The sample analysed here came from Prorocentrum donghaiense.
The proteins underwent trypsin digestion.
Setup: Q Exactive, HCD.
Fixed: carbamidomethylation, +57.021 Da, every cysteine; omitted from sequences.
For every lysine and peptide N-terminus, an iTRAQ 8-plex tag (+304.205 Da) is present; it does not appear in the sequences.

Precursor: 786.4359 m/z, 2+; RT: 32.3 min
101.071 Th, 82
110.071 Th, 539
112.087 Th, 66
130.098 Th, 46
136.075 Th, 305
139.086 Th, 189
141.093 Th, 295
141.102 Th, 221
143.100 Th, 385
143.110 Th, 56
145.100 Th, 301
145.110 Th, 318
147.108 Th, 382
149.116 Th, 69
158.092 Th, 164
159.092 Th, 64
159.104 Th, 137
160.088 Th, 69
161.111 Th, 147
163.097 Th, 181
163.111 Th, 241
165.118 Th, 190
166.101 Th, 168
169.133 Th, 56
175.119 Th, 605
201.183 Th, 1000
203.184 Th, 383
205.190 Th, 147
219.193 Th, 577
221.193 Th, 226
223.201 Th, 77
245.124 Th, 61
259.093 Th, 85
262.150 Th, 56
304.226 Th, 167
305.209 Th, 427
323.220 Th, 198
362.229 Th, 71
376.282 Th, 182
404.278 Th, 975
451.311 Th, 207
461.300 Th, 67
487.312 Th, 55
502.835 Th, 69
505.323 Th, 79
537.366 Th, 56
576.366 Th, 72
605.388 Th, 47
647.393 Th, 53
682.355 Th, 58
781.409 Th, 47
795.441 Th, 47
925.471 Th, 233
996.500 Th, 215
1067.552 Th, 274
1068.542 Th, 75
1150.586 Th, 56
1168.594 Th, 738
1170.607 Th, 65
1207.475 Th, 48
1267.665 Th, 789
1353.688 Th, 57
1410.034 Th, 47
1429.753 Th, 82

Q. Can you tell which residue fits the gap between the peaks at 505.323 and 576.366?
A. The difference is 71.043, which corresponds to alanine (A), residue mass 71.037.

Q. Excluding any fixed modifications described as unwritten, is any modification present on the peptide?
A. No, none.

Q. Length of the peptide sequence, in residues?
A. 13 residues long.

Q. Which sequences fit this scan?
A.
1. VTAAGSVSAYVSR	firm

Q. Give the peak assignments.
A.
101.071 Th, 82 unknown
110.071 Th, 539 unknown
112.087 Th, 66 imm(R-NH3)
130.098 Th, 46 unknown
136.075 Th, 305 imm(Y)
139.086 Th, 189 unknown
141.093 Th, 295 unknown
141.102 Th, 221 unknown
143.100 Th, 385 unknown
143.110 Th, 56 unknown
145.100 Th, 301 unknown
145.110 Th, 318 unknown
147.108 Th, 382 unknown
149.116 Th, 69 unknown
158.092 Th, 164 y1-NH3
159.092 Th, 64 unknown
159.104 Th, 137 unknown
160.088 Th, 69 unknown
161.111 Th, 147 unknown
163.097 Th, 181 unknown
163.111 Th, 241 unknown
165.118 Th, 190 unknown
166.101 Th, 168 unknown
169.133 Th, 56 unknown
175.119 Th, 605 y1
201.183 Th, 1000 unknown
203.184 Th, 383 unknown
205.190 Th, 147 unknown
219.193 Th, 577 unknown
221.193 Th, 226 unknown
223.201 Th, 77 unknown
245.124 Th, 61 y2-NH3
259.093 Th, 85 unknown
262.150 Th, 56 y2
304.226 Th, 167 unknown
305.209 Th, 427 whole tag
323.220 Th, 198 unknown
362.229 Th, 71 unknown
376.282 Th, 182 a1
404.278 Th, 975 b1
451.311 Th, 207 unknown
461.300 Th, 67 unknown
487.312 Th, 55 b2-H2O
502.835 Th, 69 unknown
505.323 Th, 79 b2
537.366 Th, 56 unknown
576.366 Th, 72 b3
605.388 Th, 47 unknown
647.393 Th, 53 b4
682.355 Th, 58 y6
781.409 Th, 47 y7
795.441 Th, 47 unknown
925.471 Th, 233 y9
996.500 Th, 215 y10
1067.552 Th, 274 y11
1068.542 Th, 75 unknown
1150.586 Th, 56 y12-H2O
1168.594 Th, 738 y12
1170.607 Th, 65 unknown
1207.475 Th, 48 unknown
1267.665 Th, 789 unknown
1353.688 Th, 57 unknown
1410.034 Th, 47 unknown
1429.753 Th, 82 unknown

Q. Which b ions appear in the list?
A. b1, b2, b3 and b4.

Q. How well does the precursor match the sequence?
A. Theoretical m/z = 786.4384, thus error = -3.1 ppm.

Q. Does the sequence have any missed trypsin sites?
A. Count: 0.

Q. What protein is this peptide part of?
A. DNA/RNA-binding protein Alba-like domain-containing protein (PCOR1329_LOCUS60838, A0ABN9VVC2, Prorocentrum cordatum), residues 23 to 35 (not unique: other genes encoding it, 1).